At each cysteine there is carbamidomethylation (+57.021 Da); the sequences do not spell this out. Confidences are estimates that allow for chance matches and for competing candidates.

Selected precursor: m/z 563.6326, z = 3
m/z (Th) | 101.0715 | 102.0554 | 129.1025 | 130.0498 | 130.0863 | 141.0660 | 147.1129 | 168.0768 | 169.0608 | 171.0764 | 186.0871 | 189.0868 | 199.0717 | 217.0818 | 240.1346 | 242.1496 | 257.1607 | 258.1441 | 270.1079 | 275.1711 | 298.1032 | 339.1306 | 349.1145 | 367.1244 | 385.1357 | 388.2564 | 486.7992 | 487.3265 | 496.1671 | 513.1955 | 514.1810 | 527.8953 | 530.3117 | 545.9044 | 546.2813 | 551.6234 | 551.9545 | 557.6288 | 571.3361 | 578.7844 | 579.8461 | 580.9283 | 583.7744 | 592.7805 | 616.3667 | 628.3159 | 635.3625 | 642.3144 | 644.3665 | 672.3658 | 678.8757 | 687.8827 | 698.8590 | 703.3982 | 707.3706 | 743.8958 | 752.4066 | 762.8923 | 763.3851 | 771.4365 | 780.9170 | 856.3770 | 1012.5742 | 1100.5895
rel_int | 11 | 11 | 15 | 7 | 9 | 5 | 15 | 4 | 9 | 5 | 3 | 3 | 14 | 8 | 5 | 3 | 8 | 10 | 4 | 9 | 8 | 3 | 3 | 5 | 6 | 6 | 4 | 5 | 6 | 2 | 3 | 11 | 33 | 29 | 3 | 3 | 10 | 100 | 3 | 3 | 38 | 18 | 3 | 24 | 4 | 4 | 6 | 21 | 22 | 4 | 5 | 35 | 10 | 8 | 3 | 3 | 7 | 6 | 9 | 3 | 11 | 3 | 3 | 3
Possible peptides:
  QGESEVSRISEVLQK: 99%
Chemical formula: C70H121N21O27
Error: +1.1 ppm
Bond coverage: 13 of 14
Source protein: Cytoskeleton-associated protein 4 (CKAP4, Q07065)
Precursor neutral mass: 1687.876 Da
Peaks accounted for:
* 147.1129 = y1
* 275.1711 = y2
* 388.2564 = y3
* 487.3265 = y4
* 616.3667 = y5
* 703.3982 = y6
* 486.7992 = y8++
* 530.3117 = y9++
* 579.8461 = y10++
* 644.3665 = y11++
* 687.8827 = y12++
* 752.4066 = y13++
* 780.9170 = y14++
* 186.0871 = b2
* 129.1025 = y1-H2O
* 130.0863 = y1-NH3
* 257.1607 = y2-H2O
* 258.1441 = y2-NH3
* 571.3361 = y10-NH3++
* 635.3625 = y11-H2O++
* 678.8757 = y12-H2O++
* 743.8958 = y13-NH3++
* 168.0768 = b2-H2O
* 169.0608 = b2-NH3
* 298.1032 = b3-NH3
* 385.1357 = b4-NH3
* 513.1955 = b5-H2O
* 514.1810 = b5-NH3
* 856.3770 = b8-NH3
* 592.7805 = b11-H2O++
* 642.3144 = b12-H2O++
* 698.8590 = b13-H2O++
* 762.8923 = b14-H2O++
* 763.3851 = b14-NH3++
* 101.0715 = a1
* 557.6288 = precursor-H2O+++
* 189.0868 = int ES-CO
* 199.0717 = int ES-H2O
* 217.0818 = int ES
* 242.1496 = int LQ
* 102.0554 = immonium E

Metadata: Species: Homo sapiens. The sample: material: colorectal tissue, microdissected cells (FFPE); clinical group: normal mucosa. Digested with trypsin. Peptides were fragmented with HCD.